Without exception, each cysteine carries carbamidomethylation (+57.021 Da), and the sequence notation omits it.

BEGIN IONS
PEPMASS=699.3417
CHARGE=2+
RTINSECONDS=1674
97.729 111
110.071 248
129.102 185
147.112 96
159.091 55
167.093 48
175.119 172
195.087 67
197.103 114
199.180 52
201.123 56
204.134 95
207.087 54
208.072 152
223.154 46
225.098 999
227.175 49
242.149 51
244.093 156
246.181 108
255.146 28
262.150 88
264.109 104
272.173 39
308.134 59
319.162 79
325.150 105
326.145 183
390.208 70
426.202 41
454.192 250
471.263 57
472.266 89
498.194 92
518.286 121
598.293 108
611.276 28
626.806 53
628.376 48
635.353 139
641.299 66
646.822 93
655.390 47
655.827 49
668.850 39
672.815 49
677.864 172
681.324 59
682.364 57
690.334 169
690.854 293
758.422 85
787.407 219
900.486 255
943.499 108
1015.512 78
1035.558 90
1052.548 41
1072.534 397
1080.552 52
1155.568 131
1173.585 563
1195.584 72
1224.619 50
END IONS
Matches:
1) SHTGDLSPNVQSR (99%)
Modifications: none; Formula: C56H92N20O22; Error: -0.5 ppm; Intensity explained: 53%; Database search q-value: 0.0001; Source protein: Arf-GAP with SH3 domain, ANK repeat and PH domain-containing protein 1 (Asap1, Q9QWY8); Observed mass: 1396.669 Da; Residues whose order the peaks leave open: S7-V10
Fragment ions:
m/z 110.071: Imm-H
m/z 175.119: y_1
m/z 197.103: a_2
m/z 201.123: LS internal
m/z 207.087: b_2-H2O
m/z 225.098: b_2
m/z 262.150: y_2
m/z 308.134: b_3-H2O
m/z 326.145: b_3
m/z 390.208: y_3
m/z 471.263: y_4-H2O
m/z 498.194: b_5
m/z 611.276: b_6
m/z 646.822: y_12-H2O 2+
m/z 655.827: y_12 2+
m/z 682.364: y_6-H2O
m/z 690.334: precursor-H2O 2+
m/z 787.407: y_7
m/z 900.486: y_8
m/z 1015.512: y_9
m/z 1072.534: y_10
m/z 1155.568: y_11-H2O
m/z 1173.585: y_11
Probable second peptide in the scan: ILYRPDGQHDGK (2+), giving y_1 147.112, y_2 204.134, b_2 227.175, y_3 319.162, y_6 641.299, b_6 758.422, b_8 943.499, b_9 1080.552, b_10 1195.584

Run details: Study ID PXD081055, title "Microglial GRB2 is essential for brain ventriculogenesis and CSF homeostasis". Source species: Mus musculus. Recorded for this sample: material: whole brain; genotype: microglia-specific Grb2 knockout (Cx3cr1-Cre Grb2 fl/fl); health: hydrocephalus. The protease here was trypsin. How were the spectra acquired? On Q Exactive Plus, using HCD.